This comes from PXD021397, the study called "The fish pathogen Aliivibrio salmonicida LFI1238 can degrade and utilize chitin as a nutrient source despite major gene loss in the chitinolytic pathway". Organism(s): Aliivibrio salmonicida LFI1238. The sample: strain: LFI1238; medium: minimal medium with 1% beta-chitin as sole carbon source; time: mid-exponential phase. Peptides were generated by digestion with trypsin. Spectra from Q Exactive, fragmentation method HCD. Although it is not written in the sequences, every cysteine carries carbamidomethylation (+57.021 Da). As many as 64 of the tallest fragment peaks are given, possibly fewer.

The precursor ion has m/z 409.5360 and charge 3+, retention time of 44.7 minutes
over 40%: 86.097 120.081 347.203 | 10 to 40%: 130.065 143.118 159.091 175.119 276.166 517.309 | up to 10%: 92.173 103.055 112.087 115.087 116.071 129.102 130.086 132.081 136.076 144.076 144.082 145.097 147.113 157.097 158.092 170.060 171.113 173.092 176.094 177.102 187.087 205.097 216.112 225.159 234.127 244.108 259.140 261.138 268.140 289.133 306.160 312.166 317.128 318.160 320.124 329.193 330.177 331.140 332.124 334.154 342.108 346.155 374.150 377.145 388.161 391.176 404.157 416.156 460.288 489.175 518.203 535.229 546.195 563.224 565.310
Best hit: WFGDGFGIATR, probability 99%
Chemical formula: C58H79N15O15 | Calculated monoisotopic mass: 1225.5880 Da | Intensity explained: 79% | Cleavages seen: 8 of 10 | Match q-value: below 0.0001 | Protein match: Arginine/ornithine periplasmic binding protein-dependent transporter (aotJ, B6EH61) | Protein's organism: Aliivibrio salmonicida
Peak annotations: 86.097 -> Imm-L/I, 112.087 -> Imm-R-NH3, 120.081 -> Imm-F, 143.118 -> internal-GI-CO, 145.097 -> internal-AT-CO, 158.092 -> y1-NH3, 159.091 -> Imm-W, 171.113 -> internal-GI, 173.092 -> internal-AT, 175.119 -> y1, 177.102 -> internal-FG-CO, 205.097 -> internal-FG, 259.140 -> y2-NH3, 276.166 -> y2, 306.160 -> a2, 320.124 -> internal-FGD, 329.193 -> y3-H2O, 330.177 -> y3-NH3, 334.154 -> b2, 347.203 -> y3, 377.145 -> internal-FGDG, 391.176 -> b3, 460.288 -> y4, 517.309 -> y5, 535.229 -> a5, 563.224 -> b5